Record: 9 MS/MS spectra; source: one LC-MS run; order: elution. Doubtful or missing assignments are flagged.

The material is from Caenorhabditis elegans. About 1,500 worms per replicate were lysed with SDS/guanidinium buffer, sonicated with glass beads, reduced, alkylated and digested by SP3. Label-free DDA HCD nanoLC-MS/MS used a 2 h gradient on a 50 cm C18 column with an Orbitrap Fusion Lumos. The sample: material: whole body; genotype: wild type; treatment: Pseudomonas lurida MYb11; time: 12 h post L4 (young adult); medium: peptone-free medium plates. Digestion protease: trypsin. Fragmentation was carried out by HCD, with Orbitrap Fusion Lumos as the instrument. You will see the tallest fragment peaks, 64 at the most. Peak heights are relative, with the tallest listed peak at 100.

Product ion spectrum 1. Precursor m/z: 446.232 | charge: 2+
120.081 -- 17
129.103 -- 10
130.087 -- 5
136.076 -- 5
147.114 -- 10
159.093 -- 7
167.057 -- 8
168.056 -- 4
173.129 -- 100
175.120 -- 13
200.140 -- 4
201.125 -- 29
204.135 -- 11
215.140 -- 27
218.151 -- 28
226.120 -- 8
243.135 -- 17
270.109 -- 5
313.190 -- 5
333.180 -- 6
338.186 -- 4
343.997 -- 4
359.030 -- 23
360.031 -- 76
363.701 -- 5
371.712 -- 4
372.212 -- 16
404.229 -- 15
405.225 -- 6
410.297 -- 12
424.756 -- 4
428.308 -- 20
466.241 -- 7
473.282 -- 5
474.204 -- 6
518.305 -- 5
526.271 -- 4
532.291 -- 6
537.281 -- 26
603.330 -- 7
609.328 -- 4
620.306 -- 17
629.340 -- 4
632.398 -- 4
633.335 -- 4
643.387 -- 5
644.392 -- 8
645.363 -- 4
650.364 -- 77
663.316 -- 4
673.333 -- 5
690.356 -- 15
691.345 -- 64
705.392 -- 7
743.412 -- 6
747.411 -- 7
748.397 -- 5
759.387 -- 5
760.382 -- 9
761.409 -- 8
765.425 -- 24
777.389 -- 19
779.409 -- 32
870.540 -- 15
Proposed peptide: SLASEWAK, probable, 85%
Modifications: none | Monoisotopic mass: 890.4498 Da
Peak labels: a2 173.129, y6 691.345, b2 201.125, y2 218.151, y5 620.306, y3 404.229, y1 147.114, y1-H2O 129.103, imm W 159.093, int. ASEW 474.204, y6-H2O 673.333, y1-NH3 130.087, y2-H2O 200.140

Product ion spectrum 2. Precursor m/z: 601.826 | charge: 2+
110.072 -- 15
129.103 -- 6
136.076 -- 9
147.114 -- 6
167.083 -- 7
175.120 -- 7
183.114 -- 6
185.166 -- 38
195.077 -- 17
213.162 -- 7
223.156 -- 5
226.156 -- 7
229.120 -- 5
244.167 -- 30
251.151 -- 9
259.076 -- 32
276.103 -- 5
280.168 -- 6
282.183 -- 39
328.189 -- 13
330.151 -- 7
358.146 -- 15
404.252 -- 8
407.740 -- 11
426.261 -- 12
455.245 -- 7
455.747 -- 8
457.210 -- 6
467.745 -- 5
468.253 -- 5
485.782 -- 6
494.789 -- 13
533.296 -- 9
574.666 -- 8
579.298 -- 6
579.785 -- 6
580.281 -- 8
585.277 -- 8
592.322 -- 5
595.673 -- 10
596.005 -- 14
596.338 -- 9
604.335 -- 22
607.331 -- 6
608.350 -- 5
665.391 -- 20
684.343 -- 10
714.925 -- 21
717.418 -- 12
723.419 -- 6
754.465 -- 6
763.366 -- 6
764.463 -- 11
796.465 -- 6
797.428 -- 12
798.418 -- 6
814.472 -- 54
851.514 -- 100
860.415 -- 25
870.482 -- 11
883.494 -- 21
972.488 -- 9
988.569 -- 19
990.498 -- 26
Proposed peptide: unidentified

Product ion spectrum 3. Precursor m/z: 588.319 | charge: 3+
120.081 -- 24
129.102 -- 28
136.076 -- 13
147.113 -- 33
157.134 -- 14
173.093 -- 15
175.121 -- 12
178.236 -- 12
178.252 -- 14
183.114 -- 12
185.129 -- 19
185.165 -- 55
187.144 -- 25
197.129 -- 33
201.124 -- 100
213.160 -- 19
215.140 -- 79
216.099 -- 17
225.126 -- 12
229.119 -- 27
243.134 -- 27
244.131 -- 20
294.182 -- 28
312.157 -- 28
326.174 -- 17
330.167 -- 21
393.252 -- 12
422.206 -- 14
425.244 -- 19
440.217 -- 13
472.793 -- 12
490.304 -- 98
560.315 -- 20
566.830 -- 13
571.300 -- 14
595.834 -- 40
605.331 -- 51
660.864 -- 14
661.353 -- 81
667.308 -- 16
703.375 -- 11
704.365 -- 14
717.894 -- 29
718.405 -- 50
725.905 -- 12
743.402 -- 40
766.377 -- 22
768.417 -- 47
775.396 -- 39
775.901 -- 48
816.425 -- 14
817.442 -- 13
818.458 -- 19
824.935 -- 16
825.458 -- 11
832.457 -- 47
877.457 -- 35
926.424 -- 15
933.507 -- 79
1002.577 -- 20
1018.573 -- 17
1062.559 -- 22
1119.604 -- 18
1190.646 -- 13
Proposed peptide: not identified

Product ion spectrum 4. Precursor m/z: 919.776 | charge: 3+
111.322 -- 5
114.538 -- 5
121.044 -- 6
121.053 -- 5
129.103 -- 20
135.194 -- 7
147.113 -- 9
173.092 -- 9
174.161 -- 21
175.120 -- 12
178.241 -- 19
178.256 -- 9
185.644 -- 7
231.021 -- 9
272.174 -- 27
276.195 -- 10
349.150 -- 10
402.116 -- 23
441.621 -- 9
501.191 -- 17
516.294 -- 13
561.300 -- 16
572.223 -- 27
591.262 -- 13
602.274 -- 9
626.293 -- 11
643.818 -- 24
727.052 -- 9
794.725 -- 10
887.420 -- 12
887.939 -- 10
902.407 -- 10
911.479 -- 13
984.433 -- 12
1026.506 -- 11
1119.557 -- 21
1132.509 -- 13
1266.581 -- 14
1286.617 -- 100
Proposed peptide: TASSTFVAGTSSFNLPYDGGHVSGNVGK, uncertain, 60%
Peak labels: y13 1286.617, y13++ 643.818, y1-H2O 129.103, y6 561.300, y10 911.479, y11 1026.506, int. SFN 349.150, y1 147.113, b2 173.092

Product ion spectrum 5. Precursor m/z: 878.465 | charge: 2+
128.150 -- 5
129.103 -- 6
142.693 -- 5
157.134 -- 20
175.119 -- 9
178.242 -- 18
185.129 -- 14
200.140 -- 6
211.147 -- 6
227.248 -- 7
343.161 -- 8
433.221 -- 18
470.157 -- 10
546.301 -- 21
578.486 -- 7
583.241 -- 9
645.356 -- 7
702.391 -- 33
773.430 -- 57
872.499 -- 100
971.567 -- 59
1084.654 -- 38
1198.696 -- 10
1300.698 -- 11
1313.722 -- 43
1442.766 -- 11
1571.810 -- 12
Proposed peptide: AKNAQEELAEVVEGLR, uncertain, 60%
Peak labels: y8 872.499, y13 1442.766, y1 175.119, b2 200.140

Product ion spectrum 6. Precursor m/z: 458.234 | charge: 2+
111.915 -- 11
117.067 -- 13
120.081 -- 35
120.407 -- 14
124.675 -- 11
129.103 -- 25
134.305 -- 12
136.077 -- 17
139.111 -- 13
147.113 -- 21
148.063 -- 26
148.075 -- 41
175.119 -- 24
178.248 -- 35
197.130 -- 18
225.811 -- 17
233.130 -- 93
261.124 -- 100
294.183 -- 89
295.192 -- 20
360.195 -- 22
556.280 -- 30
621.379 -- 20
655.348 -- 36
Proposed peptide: no confident match

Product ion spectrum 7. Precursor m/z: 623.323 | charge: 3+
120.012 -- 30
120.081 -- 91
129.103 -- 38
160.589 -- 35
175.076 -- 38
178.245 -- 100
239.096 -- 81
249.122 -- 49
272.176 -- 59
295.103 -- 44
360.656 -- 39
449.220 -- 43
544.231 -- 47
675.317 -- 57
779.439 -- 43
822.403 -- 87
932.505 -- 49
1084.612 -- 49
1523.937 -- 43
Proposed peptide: unidentified

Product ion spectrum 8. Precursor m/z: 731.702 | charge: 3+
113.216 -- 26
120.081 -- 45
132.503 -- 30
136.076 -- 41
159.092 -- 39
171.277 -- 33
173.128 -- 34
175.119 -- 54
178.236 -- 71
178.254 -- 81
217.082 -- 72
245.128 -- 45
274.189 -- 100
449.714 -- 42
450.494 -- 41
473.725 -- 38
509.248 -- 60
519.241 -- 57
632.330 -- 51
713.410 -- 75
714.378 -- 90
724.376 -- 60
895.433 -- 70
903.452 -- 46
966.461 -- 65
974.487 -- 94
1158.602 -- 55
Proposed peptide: SEFSGEILTAAINEVIENEK, probable, 90%
Modifications: none | Monoisotopic mass: 2192.0849 Da
Peak labels: y8 974.487, y6-NH3 714.378, b2 217.082, y4 519.241, y10 1158.602, y5 632.330, imm F 120.081

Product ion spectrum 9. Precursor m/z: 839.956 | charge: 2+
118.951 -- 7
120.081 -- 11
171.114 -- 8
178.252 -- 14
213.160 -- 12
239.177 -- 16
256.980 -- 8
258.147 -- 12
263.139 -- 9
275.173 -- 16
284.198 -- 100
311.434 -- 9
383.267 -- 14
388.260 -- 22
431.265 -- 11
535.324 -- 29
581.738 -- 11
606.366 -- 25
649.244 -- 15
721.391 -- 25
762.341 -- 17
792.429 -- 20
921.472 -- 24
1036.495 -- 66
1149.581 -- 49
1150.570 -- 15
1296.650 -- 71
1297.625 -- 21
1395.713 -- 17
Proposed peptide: GLIVFIDEADAFLQK, secure, 99%
Modifications: none | Monoisotopic mass: 1677.8978 Da
Peak labels: b3 284.198, y11 1296.650, y9 1036.495, y10 1149.581, y4 535.324, y5 606.366, y6 721.391, y8 921.472, y3 388.260, y7 792.429, y12 1395.713, y2 275.173, b4 383.267, int. IV 213.160, y2-NH3 258.147, imm F 120.081, b2 171.114